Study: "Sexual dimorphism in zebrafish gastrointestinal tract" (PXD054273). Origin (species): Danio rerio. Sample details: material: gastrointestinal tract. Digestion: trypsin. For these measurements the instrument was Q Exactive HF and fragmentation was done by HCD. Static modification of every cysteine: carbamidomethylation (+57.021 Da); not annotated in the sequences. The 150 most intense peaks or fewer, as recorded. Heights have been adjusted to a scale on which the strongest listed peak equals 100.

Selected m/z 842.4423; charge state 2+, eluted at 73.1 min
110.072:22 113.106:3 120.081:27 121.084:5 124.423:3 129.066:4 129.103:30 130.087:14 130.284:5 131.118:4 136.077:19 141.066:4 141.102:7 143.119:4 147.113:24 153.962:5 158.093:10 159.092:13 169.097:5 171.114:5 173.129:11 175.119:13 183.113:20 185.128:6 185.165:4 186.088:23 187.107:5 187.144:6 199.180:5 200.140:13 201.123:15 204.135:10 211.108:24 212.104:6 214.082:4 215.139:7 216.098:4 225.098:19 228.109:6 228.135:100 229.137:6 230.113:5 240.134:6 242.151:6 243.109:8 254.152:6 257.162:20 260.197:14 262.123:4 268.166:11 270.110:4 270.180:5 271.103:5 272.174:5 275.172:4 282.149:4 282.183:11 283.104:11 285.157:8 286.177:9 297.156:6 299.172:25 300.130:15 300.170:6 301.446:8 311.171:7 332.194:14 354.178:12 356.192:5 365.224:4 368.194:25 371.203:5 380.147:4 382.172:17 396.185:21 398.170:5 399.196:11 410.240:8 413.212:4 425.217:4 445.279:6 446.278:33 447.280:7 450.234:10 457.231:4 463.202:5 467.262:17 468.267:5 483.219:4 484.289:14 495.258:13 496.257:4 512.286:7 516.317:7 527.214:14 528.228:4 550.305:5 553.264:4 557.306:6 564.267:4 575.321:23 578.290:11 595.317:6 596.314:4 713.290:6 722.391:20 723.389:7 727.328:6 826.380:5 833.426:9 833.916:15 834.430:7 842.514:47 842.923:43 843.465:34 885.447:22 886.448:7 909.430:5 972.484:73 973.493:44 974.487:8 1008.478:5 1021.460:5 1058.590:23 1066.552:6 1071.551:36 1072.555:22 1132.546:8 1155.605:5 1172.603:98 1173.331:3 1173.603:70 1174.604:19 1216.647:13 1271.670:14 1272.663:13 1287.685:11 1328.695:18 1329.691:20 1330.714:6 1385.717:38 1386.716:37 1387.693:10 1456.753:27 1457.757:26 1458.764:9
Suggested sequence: LNAGGVTVSYFEWLK (prob. 99%)
Mods: none
Formula: C80H118N18O22
Theoretical neutral mass: 1682.8668 Da
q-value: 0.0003
Neutral mass: 1682.870 Da
Peptide ends: one end was not made by the enzyme
Explained peaks: Imm-F = 120.081; Imm-F M+1 = 121.084; internal AG = 129.066; y1-18 = 129.103; y1-17 = 130.087; Imm-Y = 136.077; y1 = 147.113; internal NA-28 = 158.093; Imm-W = 159.092; internal VS-18 = 169.097; internal VT-28 = 173.129; internal VT-18 = 183.113; internal NA = 186.088; internal VS = 187.107; a2 = 200.140; internal VT = 201.123; b2-17 = 211.108; b2 = 228.135; b2 M+1 = 229.137; internal NAG = 243.109; y2 = 260.197; internal WL-28 = 272.174; b3-17 = 282.149; internal AGGV = 285.157; b3 = 299.172; internal NAGG = 300.130; internal WL = 300.170; b4 = 356.192; b5-17 = 396.185; internal SYF = 398.170; b5 = 413.212; y3 = 446.278; y3 M+1 = 447.280; internal FEW = 463.202; a6 = 484.289; b6-17 = 495.258; b6-17 M+1 = 496.257; b6 = 512.286; internal SYFE = 527.214; y4-18 = 557.306; y4 = 575.321; y9-17^2 = 578.290; b7-18 = 595.317; y5 = 722.391; y5 M+1 = 723.389; y6 = 885.447; y6 M+1 = 886.448; y7 = 972.484; y7 M+1 = 973.493; y8 = 1071.551; y8 M+1 = 1072.555; y9 = 1172.603; y9 M+1 = 1173.603; y9 M+2 = 1174.604; y10 = 1271.670; y10 M+1 = 1272.663; y11 = 1328.695; y11 M+1 = 1329.691; y12 = 1385.717; y12 M+1 = 1386.716; y13 = 1456.753; y13 M+1 = 1457.757; y13 M+2 = 1458.764